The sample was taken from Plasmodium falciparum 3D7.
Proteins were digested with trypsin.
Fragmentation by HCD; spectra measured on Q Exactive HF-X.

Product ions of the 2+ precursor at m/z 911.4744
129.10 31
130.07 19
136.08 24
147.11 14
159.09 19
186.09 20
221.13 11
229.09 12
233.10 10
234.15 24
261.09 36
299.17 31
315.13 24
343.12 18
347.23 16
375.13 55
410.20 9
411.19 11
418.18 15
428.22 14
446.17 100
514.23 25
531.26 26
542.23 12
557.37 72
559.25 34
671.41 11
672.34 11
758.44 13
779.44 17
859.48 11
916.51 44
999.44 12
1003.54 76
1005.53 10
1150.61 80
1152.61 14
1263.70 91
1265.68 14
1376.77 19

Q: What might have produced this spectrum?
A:
#1 MENAILFSGTSNPLLSK (99%)

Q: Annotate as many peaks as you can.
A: 147.11 y1, 234.15 y2, 347.23 y3, 557.37 y5, 671.41 y6, 758.44 y7, 859.48 y8, 916.51 y9, 1003.54 y10, 1150.61 y11, 1263.70 y12, 1376.77 y13, 261.09 b2, 375.13 b3, 446.17 b4, 559.25 b5, 672.34 b6, 129.10 y1-H2O, 542.23 b5-NH3, 233.10 a2, 418.18 a4, 531.26 a5, 186.09 internal NA, 299.17 internal NAI, 315.13 internal ENA, 428.22 internal ENAI

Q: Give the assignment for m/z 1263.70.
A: The peak at m/z 1263.70 is y12: the last 12 residues (LFSGTSNPLLSK), charge 1+.

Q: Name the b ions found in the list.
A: b2, b3, b4, b5 and b6.

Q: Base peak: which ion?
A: m/z 446.17 is assigned as b4, that is, the first 4 residues (MENA), charge 1+.

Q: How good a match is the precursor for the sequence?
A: A theoretical m/z of 911.4744 puts the error at 0.0 ppm.